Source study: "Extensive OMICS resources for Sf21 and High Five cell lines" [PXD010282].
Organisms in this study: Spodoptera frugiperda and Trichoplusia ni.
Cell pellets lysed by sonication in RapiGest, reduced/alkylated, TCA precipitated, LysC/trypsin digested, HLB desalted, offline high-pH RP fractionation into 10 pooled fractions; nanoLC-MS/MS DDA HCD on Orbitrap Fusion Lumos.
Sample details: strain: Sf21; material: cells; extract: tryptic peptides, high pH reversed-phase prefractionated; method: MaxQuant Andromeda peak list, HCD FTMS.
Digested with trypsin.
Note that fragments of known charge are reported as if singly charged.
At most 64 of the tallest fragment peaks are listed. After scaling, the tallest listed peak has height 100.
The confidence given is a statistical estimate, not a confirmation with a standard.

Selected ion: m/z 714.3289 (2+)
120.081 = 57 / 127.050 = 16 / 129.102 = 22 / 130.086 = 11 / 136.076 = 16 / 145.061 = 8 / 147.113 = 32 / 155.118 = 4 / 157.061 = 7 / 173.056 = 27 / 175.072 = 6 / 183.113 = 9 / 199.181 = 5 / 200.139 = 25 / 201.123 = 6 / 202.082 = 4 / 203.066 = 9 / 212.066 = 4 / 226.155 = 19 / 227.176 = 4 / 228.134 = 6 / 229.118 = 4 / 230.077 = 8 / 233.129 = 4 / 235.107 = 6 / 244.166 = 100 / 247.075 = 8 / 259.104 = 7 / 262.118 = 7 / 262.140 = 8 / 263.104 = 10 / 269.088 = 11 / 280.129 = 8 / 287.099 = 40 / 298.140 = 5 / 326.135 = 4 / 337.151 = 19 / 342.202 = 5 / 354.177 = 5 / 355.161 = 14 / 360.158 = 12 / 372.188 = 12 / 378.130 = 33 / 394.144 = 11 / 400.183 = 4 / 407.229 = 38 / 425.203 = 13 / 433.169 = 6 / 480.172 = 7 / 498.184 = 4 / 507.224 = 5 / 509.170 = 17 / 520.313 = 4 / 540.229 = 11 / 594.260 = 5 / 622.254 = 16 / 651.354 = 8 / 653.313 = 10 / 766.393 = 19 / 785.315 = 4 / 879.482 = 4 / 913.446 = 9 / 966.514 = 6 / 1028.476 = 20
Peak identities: 147.113 is y(1) +K | 244.166 is y(2) +P | 407.229 is y(3) +Y | 520.313 is y(4) +L | 651.354 is y(5) +M | 913.446 is y(7) +FD | 1028.476 is y(8) +D | 173.056 is b(2) +GD | 287.099 is b(3) +N | 400.183 is b(4) +I | 129.102 is y(1)-H2O | 130.086 is y(1)-NH3 | 226.155 is y(2)-H2O | 269.088 is b(3)-H2O | 498.184 is b(5)-NH3 | 145.061 is a(2) | 259.104 is a(3) | 372.188 is a(4) | 200.139 is internal-NI-CO | 201.123 is internal-ID-CO | 202.082 is internal-DN-CO | 228.134 is internal-NI | 229.118 is internal-ID | 230.077 is internal-DN | 235.107 is internal-DF-CO | 247.075 is internal-DM | 263.104 is internal-DF | 360.158 is internal-DML | 378.130 is internal-DFD | 394.144 is internal-FDM | 507.224 is internal-FDML | 509.170 is internal-DFDM | 120.081 is imm. F | 136.076 is imm. Y
Putative peptide: GDNIDFDMLYPK (confidence 99%)
Modifications: none
Monoisotopic mass: 1426.6439 Da
Error: -0.4 ppm
Intensity explained: 71%
Cleavages seen: 9 of 11
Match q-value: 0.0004
Neutral mass: 1426.643 Da
Stretches of unproven order: G1-D2, F6-D7